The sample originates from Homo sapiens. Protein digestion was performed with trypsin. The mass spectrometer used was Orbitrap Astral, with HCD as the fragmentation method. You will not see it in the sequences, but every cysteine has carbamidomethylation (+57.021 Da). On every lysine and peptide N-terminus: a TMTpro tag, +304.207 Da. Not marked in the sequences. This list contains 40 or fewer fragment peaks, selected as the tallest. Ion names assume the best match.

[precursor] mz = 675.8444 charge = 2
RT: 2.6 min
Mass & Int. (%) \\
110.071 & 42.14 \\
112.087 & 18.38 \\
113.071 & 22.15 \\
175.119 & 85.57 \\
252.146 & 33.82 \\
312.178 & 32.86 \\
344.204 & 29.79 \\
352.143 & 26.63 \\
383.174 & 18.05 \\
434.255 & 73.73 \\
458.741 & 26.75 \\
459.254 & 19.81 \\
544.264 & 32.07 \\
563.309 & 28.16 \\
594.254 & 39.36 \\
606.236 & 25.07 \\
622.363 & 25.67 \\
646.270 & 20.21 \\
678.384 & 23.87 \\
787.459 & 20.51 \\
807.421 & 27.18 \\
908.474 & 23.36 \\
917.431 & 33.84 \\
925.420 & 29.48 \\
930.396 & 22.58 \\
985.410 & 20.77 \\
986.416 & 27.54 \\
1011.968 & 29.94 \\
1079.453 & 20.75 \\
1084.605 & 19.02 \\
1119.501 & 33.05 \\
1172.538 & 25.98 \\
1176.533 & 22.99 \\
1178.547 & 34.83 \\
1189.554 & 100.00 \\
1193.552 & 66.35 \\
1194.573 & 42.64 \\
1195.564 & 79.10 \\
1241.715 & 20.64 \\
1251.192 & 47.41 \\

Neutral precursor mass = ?
1349.674 Da. Working: subtract the proton mass 1.00728 from the m/z, then multiply by 2.

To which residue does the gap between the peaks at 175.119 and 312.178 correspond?
Observed 137.059, residue mass 137.059, matched to histidine (H).

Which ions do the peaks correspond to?
175.119 [y1]; 312.178 [y2]; 544.264 [y4]; 917.431 [y7]; 434.255 [b1]; 678.384 [b3]; 807.421 [b4]; 908.474 [b5]; 110.071 [imm. H]; 112.087 [imm. R-NH3]

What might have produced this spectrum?
ELMETMHR
Est. probability: 99%
Lower-ranked matches: -

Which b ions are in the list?
b1, b3, b4 and b5.